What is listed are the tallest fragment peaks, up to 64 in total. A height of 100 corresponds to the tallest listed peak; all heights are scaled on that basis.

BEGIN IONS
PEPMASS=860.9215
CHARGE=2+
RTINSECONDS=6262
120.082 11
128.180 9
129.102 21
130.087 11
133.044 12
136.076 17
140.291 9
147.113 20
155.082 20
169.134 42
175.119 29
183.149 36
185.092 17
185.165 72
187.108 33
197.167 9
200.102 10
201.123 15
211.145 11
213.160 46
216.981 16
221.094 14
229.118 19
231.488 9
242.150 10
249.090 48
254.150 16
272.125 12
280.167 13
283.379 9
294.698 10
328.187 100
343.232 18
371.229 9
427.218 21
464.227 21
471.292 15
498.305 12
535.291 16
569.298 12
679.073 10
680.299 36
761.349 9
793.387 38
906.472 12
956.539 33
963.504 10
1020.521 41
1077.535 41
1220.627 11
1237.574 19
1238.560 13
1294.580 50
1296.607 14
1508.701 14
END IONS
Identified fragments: 175.12 is y1 +R | 464.23 is y4 +SMA | 680.30 is y6 +SE | 793.39 is y7 +L | 906.47 is y8 +I | 963.50 is y9 +G | 1020.52 is y10 +G | 1077.54 is y11 +G | 1237.57 is y12 +C(cam) | 1294.58 is y13 +G | 1508.70 is y15 +DV | 213.16 is b2 +VL | 328.19 is b3 +D | 185.17 is a2 | 201.12 is LS internal | 229.12 is LD internal | 272.13 is DVG internal | 371.23 is GILS internal | 133.04 is imm(C(cam))
Proposed sequence: VLDVGC(cam)GGGILSESMAR
Probability: 0.99
Other contenders: none close
PTMs: carbamidomethylation on C6; Formula: C70H121N21O25S2; Precursor error: +0.0 ppm; Share of listed intensity explained: 50%; Backbone bonds with an ion: 12 of 16; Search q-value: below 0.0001

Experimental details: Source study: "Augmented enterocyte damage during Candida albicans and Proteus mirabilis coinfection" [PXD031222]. Species in the dataset: Candida albicans and Proteus mirabilis HI4320. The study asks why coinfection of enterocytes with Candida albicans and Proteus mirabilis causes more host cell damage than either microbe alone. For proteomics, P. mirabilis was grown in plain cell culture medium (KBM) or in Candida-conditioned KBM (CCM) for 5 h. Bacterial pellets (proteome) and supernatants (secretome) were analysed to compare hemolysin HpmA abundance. Sample details: strain: HI4320; medium: KBM cell culture medium; treatment: none (unconditioned medium); time: 5 h. Peptides were generated by digestion with trypsin. Instrument: Q Exactive HF.